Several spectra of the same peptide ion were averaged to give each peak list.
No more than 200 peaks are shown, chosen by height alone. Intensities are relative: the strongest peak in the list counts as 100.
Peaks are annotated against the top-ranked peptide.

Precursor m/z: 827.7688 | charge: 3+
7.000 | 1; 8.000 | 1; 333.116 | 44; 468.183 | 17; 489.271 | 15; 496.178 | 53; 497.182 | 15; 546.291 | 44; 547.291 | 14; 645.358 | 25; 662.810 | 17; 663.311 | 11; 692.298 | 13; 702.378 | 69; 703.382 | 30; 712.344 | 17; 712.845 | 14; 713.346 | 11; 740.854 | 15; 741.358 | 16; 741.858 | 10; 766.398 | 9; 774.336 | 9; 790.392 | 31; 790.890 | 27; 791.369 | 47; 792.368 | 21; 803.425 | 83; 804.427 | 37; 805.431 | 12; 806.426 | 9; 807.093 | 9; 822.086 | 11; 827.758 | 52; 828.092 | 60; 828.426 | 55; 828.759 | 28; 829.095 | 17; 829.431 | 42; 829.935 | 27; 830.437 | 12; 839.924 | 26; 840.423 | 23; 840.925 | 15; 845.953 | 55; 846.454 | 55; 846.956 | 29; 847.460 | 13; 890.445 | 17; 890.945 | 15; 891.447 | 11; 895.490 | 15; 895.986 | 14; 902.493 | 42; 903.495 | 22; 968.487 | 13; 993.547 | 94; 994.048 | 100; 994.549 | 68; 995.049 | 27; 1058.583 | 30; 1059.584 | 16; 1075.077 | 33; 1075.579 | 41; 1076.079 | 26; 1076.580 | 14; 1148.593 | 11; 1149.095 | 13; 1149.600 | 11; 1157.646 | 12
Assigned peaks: 489.271 -> y5; 546.291 -> y6 +G; 645.358 -> y7 +V; 702.378 -> y8 +G; 803.425 -> y9 +T; 902.493 -> y10 +V; 1058.583 -> y12 +GV; 1157.646 -> y13 +V; 845.953 -> y18^2+; 895.490 -> y19^2+ +V; 993.547 -> y21^2+ +PV; 1075.077 -> y22^2+ +Y; 1148.593 -> y23^2+ +M(+15.99); 333.116 -> b3 +NAM(+15.99); 496.178 -> b4 +Y; 692.298 -> b6 +PV; 791.369 -> b7 +V; 662.810 -> b12^2+; 712.344 -> b13^2+ +V; 740.854 -> b14^2+ +G; 790.392 -> b15^2+ +V; 839.924 -> b16^2+ +V; 890.445 -> b17^2+ +T; 968.487 -> b19^2+ +GV; 774.336 -> b7-17; 468.183 -> a4; 806.426 -> precursor-64^3+; 822.086 -> precursor-17^3+; 827.758 -> precursor^3+; 497.182 -> b4 13C; 547.291 -> y6 13C; 663.311 -> b12^2+ 13C; 703.382 -> y8 13C; 712.845 -> b13^2+ 13C; 713.346 -> b13^2+ 13C2; 741.358 -> b14^2+ 13C; 741.858 -> b14^2+ 13C2; 790.890 -> b15^2+ 13C; 792.368 -> b7 13C; 804.427 -> y9 13C; 805.431 -> y9 13C2; 828.092 -> precursor^3+ 13C; 828.426 -> precursor^3+ 13C2; 828.759 -> precursor^3+ 13C3; 840.423 -> b16^2+ 13C; 840.925 -> b16^2+ 13C2; 846.454 -> y18^2+ 13C; 846.956 -> y18^2+ 13C2; 847.460 -> y18^2+ 13C3; 890.945 -> b17^2+ 13C; 891.447 -> b17^2+ 13C2; 895.986 -> y19^2+ 13C; 903.495 -> y10 13C; 994.048 -> y21^2+ 13C; 994.549 -> y21^2+ 13C2; 995.049 -> y21^2+ 13C3; 1059.584 -> y12 13C; 1075.579 -> y22^2+ 13C; 1076.079 -> y22^2+ 13C2; 1076.580 -> y22^2+ 13C3; 1149.095 -> y23^2+ 13C; 1149.600 -> y23^2+ 13C2
Candidate sequences:
- NAM(+15.99)YPVVPGHEIVGVVTGVGGGVTR	0.99
Elemental formula: C109H177N31O33S; Intensity explained: 94%

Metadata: Taxon: Zea mays. MS2 fragmentation method: CID.